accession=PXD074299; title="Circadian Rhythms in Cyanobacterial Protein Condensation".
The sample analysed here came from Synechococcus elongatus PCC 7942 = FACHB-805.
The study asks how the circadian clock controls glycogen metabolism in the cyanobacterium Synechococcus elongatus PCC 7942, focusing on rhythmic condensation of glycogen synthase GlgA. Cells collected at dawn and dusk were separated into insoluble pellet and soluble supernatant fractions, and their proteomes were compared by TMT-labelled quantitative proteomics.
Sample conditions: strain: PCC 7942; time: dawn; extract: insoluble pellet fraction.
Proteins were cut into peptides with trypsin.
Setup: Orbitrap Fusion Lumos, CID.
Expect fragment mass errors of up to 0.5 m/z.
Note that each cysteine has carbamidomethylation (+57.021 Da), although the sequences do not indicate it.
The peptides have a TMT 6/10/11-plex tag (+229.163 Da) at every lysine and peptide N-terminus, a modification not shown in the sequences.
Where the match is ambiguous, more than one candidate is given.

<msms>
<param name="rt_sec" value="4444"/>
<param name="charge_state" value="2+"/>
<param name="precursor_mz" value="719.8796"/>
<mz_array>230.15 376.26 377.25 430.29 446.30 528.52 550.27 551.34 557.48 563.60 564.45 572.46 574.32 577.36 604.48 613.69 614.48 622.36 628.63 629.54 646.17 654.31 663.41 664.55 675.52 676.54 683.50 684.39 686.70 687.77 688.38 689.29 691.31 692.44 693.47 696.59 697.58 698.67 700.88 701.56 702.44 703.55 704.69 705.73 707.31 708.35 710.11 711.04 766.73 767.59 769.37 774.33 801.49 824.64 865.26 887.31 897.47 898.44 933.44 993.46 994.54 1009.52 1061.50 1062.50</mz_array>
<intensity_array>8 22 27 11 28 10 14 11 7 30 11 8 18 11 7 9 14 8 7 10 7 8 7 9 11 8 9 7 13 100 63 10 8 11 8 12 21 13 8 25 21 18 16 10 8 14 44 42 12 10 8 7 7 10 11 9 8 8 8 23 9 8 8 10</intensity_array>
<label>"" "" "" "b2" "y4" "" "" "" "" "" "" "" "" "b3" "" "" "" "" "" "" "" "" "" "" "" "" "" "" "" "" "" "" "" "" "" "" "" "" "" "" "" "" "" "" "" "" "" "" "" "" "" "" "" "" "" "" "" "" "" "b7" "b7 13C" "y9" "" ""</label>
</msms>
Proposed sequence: AEFFGPDAISR
Assignment confidence: probable
Could also be: none
Theoretical neutral mass: 1437.7455 Da | Backbone bonds with an ion: 3 of 10